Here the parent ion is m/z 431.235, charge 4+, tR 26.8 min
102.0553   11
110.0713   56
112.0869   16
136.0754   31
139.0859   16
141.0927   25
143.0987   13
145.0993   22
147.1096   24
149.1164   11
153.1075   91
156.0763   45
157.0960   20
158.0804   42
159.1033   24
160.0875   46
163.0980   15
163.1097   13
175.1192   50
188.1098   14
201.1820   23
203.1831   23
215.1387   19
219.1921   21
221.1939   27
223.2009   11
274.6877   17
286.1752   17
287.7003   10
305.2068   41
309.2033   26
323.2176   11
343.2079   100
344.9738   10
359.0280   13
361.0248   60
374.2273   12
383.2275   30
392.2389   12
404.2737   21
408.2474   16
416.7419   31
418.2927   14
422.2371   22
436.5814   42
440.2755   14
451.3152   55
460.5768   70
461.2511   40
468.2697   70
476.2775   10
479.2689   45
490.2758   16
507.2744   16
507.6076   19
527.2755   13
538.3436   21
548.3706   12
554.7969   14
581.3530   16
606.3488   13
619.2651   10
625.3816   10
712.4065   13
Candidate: (+304.21)-IREEFERDPAR
How sure: 0.99
PTMs: an iTRAQ 8-plex tag on the N-terminus
Explained intensity: 21%
Bond coverage: 8 of 10
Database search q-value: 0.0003
Observed mass: 1720.911 Da
Ion assignments: E immonium (102.0553), R-NH3 immonium (112.0869), y1 (175.1192), b2^2+ (287.7003), y3 (343.2079), b4^2+ (416.7419), b1 (418.2927), b7^3+ (422.2371), b8^3+ (460.5768), b5^2+ (490.2758), b6^2+ (554.7969)

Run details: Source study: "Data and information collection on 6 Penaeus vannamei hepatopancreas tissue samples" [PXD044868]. The sample analysed here came from Penaeus vannamei. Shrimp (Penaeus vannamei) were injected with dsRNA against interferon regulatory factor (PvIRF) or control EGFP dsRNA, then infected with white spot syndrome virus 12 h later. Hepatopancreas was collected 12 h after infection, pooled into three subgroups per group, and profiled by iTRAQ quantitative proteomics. Experimental condition: material: hepatopancreas; treatment: white spot syndrome virus infection; time: 12 h post infection. enzyme=trypsin. Acquisition was done on Q Exactive HF.